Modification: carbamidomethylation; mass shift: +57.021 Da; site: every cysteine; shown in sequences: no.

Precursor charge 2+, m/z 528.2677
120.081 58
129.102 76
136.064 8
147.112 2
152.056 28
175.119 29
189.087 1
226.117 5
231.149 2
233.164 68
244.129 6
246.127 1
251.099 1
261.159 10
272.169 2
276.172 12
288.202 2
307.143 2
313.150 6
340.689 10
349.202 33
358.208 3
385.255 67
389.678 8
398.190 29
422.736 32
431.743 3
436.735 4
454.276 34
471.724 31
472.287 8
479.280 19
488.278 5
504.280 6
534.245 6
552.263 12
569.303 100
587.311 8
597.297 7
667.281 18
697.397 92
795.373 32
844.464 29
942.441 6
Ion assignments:
120.08,F immonium
175.12,y1
233.16,a2
244.13,b4-NH3 2+
261.16,b2
276.17,FK internal
288.20,y2
349.20,y6-H3PO4 2+
385.26,y3
389.68,y6-NH3 2+
398.19,y6 2+
422.74,y7-H3PO4 2+
454.28,y4-H3PO4
471.72,y7 2+
479.28,parent-H3PO4 2+
504.28,b4
534.25,y4-H2O
569.30,y5-H3PO4
667.28,y5
697.40,y6-H3PO4
795.37,y6
844.46,y7-H3PO4
942.44,y7
Rank 1: LFKDS[Phospho]PLR - 99%
Elemental formula: C45H75N12O15P; Theoretical neutral mass: 1054.5212 Da; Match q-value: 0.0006; Organism: Homo sapiens; Precursor neutral mass: 1054.521 Da; Termini: one end was not made by the enzyme; Order not shown by the fragments: none

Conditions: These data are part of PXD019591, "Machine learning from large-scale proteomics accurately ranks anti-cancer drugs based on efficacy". Sampled organism(s): Homo sapiens. Conditions of this sample: material: cancer cell line. The proteins had been digested by trypsin. Data were collected on Q Exactive Plus.